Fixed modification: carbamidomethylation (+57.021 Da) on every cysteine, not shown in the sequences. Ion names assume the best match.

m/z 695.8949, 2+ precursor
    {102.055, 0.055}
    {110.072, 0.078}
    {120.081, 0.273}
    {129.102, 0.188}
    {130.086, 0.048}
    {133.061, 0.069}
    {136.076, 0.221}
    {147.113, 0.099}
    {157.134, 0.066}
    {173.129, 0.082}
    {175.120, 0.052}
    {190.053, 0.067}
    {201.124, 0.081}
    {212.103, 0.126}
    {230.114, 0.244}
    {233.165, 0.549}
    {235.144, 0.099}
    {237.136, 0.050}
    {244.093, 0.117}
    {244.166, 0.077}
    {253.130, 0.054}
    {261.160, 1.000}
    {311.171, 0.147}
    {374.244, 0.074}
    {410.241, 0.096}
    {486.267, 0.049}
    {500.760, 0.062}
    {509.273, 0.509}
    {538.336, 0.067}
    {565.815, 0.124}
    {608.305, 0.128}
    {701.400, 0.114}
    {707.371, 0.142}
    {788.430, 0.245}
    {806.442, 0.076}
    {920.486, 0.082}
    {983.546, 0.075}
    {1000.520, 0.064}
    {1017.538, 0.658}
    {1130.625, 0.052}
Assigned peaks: y1 +N (133.061), y2 +P (230.114), y5 +KYS (608.305), y6 +V (707.371), y7 +V (806.442), y8 +N (920.486), y9 +P (1017.538), y9²⁺ (509.273), y10 +I (1130.625), y10²⁺ (565.815), b2 +FI (261.160), b3 +I (374.244), y2-H2O (212.103), y7-H2O (788.430), y9-NH3 (1000.520), y9-NH3²⁺ (500.760), a2 (233.165), int. PNV (311.171), int. PNVV (410.241), int. PNVVK (538.336), int. PNVVKY (701.400), imm(F) (120.081), imm(Y) (136.076)
Peptide matches: {"FIIPNVVKYSPN": "99%"}
PTMs: none
Monoisotopic mass: 1389.7656 Da
Error: +6.9 ppm
Intensity explained: 79%
Bonds covered: 8 of 11
Protein: L-lactate dehydrogenase A chain (LDHA, P00338)
Residues: 119-130
Taxon: Homo sapiens

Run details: The analysed material came from Homo sapiens. Fragmentation type: HCD.